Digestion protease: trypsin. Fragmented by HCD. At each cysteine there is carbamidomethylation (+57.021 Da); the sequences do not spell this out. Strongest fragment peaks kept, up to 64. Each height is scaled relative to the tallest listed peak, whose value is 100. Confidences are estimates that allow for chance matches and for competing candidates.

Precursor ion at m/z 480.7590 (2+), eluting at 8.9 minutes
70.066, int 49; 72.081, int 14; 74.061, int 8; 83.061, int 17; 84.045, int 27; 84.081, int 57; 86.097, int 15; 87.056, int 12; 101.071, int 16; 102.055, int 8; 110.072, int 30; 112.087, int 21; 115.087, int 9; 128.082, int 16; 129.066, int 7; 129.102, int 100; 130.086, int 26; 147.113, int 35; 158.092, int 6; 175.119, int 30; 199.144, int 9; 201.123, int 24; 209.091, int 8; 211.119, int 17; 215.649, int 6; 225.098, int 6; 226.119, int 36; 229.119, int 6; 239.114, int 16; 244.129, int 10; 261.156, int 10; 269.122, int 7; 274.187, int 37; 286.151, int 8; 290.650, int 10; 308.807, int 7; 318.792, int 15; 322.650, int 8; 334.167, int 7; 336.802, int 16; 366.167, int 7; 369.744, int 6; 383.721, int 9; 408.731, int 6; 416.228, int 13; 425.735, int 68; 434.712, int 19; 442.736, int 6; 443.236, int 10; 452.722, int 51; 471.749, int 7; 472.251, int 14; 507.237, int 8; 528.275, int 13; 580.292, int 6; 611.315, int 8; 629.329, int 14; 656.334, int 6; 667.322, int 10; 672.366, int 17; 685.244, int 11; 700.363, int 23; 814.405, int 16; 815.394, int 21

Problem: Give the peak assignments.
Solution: y1 (147.113), y2 (261.156), b2 (286.151), b4 (528.275), b5 (629.329), b6 (700.363), b7 (814.405), y1-H2O (129.102), y1-NH3 (130.086), y2-NH3 (244.129), b2-NH3 (269.122), b5-H2O (611.315), a1 (102.055), a6 (672.366), precursor-H2O 2+ (471.749), T immonium (74.061), E-H2O immonium (84.045), K-NH3 immonium (84.081), L/I immonium (86.097), N immonium (87.056), R-NH3 immonium (112.087)

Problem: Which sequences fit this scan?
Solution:
* ERLETANK, 0.98

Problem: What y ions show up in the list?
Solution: y1 and y2.

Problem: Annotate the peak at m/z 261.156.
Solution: m/z 261.156 corresponds to y2, i.e. the last 2 residues (NK), charge 1+.